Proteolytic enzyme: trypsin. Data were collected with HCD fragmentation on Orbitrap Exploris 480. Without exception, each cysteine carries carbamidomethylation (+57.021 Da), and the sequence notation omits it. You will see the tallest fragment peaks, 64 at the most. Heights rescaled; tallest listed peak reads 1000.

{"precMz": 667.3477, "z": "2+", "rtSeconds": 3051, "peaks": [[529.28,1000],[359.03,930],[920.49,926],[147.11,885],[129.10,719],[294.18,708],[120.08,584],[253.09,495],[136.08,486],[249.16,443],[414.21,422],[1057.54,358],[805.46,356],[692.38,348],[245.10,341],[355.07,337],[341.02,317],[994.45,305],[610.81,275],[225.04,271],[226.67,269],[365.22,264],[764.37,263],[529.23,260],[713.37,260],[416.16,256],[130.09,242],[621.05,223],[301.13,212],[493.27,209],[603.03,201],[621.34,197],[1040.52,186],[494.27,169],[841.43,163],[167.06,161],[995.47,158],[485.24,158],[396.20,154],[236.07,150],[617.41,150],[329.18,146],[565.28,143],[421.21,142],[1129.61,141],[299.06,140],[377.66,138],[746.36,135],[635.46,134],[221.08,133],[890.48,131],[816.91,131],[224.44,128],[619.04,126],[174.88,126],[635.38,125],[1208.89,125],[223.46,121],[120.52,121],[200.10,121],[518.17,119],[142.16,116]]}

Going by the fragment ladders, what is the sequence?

Charge 2+ and m/z 667.3477 put the neutral mass of the precursor at 1332.681 Da.

y ladder as read from the C-terminus, with water plus a proton (19.018) as the base:
y1 147.11: +128.09 = K
y2 294.18: +147.07 = F
y3 365.22: +71.04 = A
y4 493.27: +128.05 = Q
y5 621.34: +128.07 = Q
y6 692.38: +71.04 = A
y7 805.46: +113.08 = L/I
y8 920.49: +115.03 = D
y9 1057.54: +137.05 = H
From the last y ion to the intact peptide (MH+): 276.15 = a gap consistent with L/I + Y

The b ions, taken from the N-terminus, build up from a proton (1.007):
b? 414.21: +413.20 = a gap that this step does not resolve
b? 529.23: +115.02 = D
b? 713.37: +184.14 = a gap consistent with A + L/I
b? 841.43: +128.06 = Q
b? 1040.52: +199.09 = a gap consistent with A + Q
Going from the last b ion to the whole peptide (MH+ minus water): 275.16 = a gap consistent with F + K

Together the steps give <276.15>HDLAQQAFK, with each open stretch written as its mass. Any L could be I.

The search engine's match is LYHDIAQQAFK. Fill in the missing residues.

Gap 276.15 -> LY (276.147)
Whole peptide: calculated 1332.683 Da, measured 1332.681.

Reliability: 0.99
Assigned peaks: F immonium (120.08), y1-18 (129.10), y1-17 (130.09), Y immonium (136.08), y1 (147.11), int. AQ (200.10), a2 (249.16), int. HD (253.09), y2 (294.18), int. YH (301.13), y3 (365.22), b3-18 (396.20), b3 (414.21), int. YHD (416.16), b7(2+) (421.21), b8(2+) (485.24), y4 (493.27), b4 (529.23), y9(2+) (529.28), y10(2+) (610.81), y5 (621.34), y6 (692.38), b6 (713.37), y7 (805.46), b7 (841.43), y8 (920.49), b9 (1040.52), y9 (1057.54)